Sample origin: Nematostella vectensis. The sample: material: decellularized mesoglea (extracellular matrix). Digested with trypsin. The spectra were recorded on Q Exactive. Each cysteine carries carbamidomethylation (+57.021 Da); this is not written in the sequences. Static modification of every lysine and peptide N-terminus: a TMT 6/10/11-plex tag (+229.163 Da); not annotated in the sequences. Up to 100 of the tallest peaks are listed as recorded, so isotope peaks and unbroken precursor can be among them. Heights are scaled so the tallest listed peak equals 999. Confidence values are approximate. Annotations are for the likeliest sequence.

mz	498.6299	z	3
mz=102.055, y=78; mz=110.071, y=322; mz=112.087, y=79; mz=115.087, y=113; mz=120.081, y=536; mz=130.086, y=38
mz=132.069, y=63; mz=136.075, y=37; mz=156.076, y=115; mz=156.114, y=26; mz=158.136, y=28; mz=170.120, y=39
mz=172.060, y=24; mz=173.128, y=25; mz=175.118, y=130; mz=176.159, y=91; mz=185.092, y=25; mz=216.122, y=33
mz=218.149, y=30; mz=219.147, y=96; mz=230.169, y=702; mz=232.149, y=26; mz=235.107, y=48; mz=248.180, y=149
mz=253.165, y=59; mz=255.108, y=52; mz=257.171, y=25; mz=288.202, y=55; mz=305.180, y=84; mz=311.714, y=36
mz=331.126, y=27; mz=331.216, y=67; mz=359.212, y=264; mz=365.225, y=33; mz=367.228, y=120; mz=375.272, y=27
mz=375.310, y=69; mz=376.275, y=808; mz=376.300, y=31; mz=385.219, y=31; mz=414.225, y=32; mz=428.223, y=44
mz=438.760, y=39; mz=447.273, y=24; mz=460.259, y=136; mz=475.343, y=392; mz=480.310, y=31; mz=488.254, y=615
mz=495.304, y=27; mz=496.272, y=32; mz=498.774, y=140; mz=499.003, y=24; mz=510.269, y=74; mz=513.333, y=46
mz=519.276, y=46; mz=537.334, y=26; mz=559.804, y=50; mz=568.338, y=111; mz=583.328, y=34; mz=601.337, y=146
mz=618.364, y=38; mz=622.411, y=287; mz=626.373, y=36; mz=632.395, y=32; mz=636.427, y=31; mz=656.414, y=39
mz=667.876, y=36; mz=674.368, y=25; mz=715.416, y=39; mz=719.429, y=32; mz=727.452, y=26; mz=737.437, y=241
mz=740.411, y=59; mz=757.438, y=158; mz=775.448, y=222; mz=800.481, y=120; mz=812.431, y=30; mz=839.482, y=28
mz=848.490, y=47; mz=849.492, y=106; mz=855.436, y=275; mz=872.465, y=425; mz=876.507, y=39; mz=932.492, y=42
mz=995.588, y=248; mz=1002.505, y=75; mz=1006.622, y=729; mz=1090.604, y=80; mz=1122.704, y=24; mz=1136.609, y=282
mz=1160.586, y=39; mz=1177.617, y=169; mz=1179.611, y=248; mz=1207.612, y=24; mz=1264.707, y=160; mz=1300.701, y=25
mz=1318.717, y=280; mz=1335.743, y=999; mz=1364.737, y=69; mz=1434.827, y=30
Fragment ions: y1 376.275, y6 1006.622, tag ion 230.169, b2 488.254, immonium F 120.081, b5 872.465, y2 475.343, y3 622.411, b5-NH3 855.436, b1 359.212, y4 737.437, b4 757.438, b3 601.337, a2 460.259, y7++ 568.338, immonium R-NH3 112.087, immonium E 102.055, b6-NH3 1002.505, b6++ 510.269, a1 331.216, b4-NH3 740.411, b7++ 559.804, b5-NH3++ 428.223, y5-NH3++ 438.760, y5-NH3 876.507, b3-H2O 583.328, y4-H2O 719.429, internal LRD 385.219, y6-NH3++ 495.304, y5++ 447.273
Best hit: EELRDFVK
Confidence in the match: firm, 99%
Chemical formula: C62[13C]8H114N14[15N]2O19
Theoretical neutral mass: 1492.8655 Da
Matched intensity: 52%
Bonds covered: 7 of 7
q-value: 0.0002
From protein: Dynein heavy chain, cytoplasmic (NEMVEDRAFT_v1g241316, A7RXA1)
Location: 2887-2894
Taxon: Nematostella vectensis
Stretches of unproven order: none